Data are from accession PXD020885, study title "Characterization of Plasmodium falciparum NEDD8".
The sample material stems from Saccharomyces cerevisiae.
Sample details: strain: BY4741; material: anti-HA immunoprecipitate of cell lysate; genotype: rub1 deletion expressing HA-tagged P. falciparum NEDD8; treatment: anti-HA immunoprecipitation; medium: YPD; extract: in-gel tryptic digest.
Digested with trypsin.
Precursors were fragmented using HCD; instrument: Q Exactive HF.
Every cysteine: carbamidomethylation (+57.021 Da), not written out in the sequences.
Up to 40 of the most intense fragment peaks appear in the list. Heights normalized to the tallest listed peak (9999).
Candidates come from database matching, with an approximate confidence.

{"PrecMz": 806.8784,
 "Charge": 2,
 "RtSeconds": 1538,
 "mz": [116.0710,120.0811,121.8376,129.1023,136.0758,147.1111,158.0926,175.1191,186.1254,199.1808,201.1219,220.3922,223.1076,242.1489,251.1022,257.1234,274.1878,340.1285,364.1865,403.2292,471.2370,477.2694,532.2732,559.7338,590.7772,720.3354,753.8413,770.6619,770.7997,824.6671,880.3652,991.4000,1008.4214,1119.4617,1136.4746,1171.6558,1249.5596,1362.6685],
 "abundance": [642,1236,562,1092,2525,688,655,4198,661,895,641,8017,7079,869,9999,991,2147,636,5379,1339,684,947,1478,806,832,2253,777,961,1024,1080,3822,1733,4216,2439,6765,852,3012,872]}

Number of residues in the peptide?
Number of residues: 13.

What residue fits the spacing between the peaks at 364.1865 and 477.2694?
The spacing comes out at 113.0829. That corresponds to leucine or isoleucine (L/I), residue mass 113.0841.

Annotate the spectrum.
* 175.1191 = y1
* 274.1878 = y2
* 403.2292 = y3
* 532.2732 = y4
* 720.3354 = y6
* 880.3652 = y7
* 1008.4214 = y8
* 1136.4746 = y9
* 1249.5596 = y10
* 251.1022 = b2
* 364.1865 = b3
* 477.2694 = b4
* 158.0926 = y1-NH3
* 991.4000 = y8-NH3
* 1119.4617 = y9-NH3
* 559.7338 = y9-H2O 2+
* 223.1076 = a2
* 242.1489 = int IQ
* 257.1234 = int QQ
* 136.0758 = immonium Y

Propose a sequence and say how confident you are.
SYLIQQCGMEEVR (confident)